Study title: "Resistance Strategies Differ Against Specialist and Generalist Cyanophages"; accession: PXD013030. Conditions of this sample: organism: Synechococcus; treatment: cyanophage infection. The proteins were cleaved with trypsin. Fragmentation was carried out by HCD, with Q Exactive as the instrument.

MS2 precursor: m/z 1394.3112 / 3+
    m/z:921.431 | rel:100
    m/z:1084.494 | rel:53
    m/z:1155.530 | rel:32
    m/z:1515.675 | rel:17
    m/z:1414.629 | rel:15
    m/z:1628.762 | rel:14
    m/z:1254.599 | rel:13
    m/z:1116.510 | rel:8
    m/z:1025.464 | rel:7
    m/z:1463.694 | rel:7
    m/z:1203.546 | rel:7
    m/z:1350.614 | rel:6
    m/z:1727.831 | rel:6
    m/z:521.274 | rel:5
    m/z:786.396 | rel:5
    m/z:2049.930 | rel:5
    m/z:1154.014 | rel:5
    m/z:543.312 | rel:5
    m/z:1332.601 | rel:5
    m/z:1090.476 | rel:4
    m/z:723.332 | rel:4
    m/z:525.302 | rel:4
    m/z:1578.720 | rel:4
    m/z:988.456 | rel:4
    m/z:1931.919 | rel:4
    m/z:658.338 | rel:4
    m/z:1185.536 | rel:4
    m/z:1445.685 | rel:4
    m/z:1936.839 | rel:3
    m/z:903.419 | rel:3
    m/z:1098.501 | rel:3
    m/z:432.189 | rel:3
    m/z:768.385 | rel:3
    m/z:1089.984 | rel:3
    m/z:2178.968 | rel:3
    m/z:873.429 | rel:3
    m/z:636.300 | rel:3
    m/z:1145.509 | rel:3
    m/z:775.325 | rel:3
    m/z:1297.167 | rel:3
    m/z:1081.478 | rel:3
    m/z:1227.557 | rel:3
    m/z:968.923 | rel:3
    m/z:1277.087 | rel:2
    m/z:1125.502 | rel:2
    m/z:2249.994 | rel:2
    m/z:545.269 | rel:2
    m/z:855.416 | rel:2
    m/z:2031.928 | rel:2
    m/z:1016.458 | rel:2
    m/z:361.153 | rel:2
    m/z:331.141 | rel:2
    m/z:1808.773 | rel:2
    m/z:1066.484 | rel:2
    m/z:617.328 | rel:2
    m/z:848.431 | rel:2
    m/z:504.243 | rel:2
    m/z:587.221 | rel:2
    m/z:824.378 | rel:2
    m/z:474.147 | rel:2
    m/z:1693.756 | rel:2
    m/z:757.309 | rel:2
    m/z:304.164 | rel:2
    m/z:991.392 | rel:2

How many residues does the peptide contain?
Number of residues: 38.

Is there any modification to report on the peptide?
Yes (carbamidomethylation on C27 and carbamidomethylation on C35).

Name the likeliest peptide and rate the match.
ITAGTVDQSDQSFLDDDQIEAGFVLTC[+57.0215]VAYPTSDC[+57.0215]TIK, secure

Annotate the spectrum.
int GFV	304.16
int C[+57.0215]VA	331.14
int TC[+57.0215]V	361.15
int TC[+57.0215]VA	432.19
int DDDQ	474.15
y4-NH3	504.24
y4	521.27
b6-H2O	525.30
b6	543.31
y5	636.30
b7	658.34
y6	723.33
b8-H2O	768.39
b8	786.40
y7	824.38
b9-H2O	855.42
b9	873.43
y8-H2O	903.42
y8	921.43
b10	988.46
y9	1084.49
b11-H2O	1098.50
b11	1116.51
y10	1155.53
b12-H2O	1185.54
b12	1203.55
y11	1254.60
b13-H2O	1332.60
b13	1350.61
y12	1414.63
b14-H2O	1445.69
b14	1463.69
y13	1515.68
b15	1578.72
y14	1628.76
b16	1693.76
y15	1727.83
b17	1808.77
y17	1931.92
b18	1936.84
b19	2049.93
b20	2178.97
b21	2249.99

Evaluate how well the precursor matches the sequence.
m/z calculated: 1394.3120. Resulting error: -0.5 ppm.

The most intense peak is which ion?
The ion y8 gives the peak at m/z 921.431; it corresponds to the last 8 residues (PTSDCTIK), charge 1+.

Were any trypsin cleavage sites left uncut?
It has none.

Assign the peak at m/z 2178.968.
m/z 2178.968 is identified as b20, representing the first 20 residues (ITAGTVDQSDQSFLDDDQIE), charge 1+.